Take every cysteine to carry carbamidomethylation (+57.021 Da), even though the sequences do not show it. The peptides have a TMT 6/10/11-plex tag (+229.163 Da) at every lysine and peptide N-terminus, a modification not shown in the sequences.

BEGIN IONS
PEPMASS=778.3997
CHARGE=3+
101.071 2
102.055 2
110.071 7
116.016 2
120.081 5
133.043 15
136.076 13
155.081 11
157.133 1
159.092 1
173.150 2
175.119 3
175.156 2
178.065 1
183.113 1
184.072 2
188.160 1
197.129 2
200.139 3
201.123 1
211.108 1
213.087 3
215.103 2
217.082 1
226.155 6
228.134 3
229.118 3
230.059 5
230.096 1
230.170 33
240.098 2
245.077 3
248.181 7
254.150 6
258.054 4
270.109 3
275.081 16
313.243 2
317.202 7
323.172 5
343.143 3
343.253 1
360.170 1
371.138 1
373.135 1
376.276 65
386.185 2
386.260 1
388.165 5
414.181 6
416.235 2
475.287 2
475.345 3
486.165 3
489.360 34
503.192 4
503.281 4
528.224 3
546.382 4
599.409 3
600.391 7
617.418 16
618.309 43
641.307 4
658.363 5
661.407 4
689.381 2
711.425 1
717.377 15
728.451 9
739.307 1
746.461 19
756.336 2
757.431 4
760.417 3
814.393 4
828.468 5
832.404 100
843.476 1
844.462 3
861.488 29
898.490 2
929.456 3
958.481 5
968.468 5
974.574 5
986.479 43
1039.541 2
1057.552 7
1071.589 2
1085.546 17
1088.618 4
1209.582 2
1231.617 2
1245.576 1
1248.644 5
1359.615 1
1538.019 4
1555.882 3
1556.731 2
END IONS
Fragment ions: y1 = 376.276; y2 = 489.360; y3 = 617.418; y4 = 746.461; y5 = 861.488; y6 = 974.574; y7 = 1088.618; y8 = 1248.644; b1 = 317.202; b2 = 503.281; b3 = 618.309; b4 = 717.377; b5 = 832.404; b6 = 929.456; b7 = 986.479; b8 = 1085.546; b9 = 1245.576; b10 = 1359.615; y3-H2O = 599.409; y3-NH3 = 600.391; y4-H2O = 728.451; y5-H2O = 843.476; y5-NH3 = 844.462; y7-NH3 = 1071.589; y8-NH3 = 1231.617; b5-H2O = 814.393; b7-H2O = 968.468; a2 = 475.287; a4 = 689.381; a7 = 958.481; a8 = 1057.552; internal PG = 155.081; internal NL-CO = 200.139; internal LD-CO = 201.123; internal DP = 213.087; internal DV = 215.103; internal DE-CO = 217.082; internal NL = 228.134; internal LD = 229.118; internal DE = 245.077; internal PGV = 254.150; internal DPG = 270.109; internal CN = 275.081; internal DEQ = 373.135; internal CNL = 388.165; internal PGVC = 414.181; internal CNLD = 503.192; internal PGVCN = 528.224; internal PGVCNL = 641.307; Q immonium = 101.071; E immonium = 102.055; C(cam) immonium = 133.043; W immonium = 159.092; whole tag = 230.170
Potential peptides:
- SWDVDPGVCNLDEQLK 99%
Monoisotopic mass: 2332.1775 Da
Precursor error: -0.1 ppm
Intensity explained: 81%
Protein: Microtubule-associated protein 1S (MAP1S, Q66K74)
Position in protein: 43-58

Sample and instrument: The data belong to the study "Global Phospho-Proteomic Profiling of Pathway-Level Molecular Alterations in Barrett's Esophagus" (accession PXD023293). Material from Homo sapiens was analysed. Recorded for this sample: material: esophageal biopsy; multiplexed: Barrett's esophagus, paired adjacent normal and non-Barrett's control biopsies. The peptides come from proteins digested with trypsin. Recorded on Q Exactive HF-X. Note that fragments of known charge are reported as if singly charged.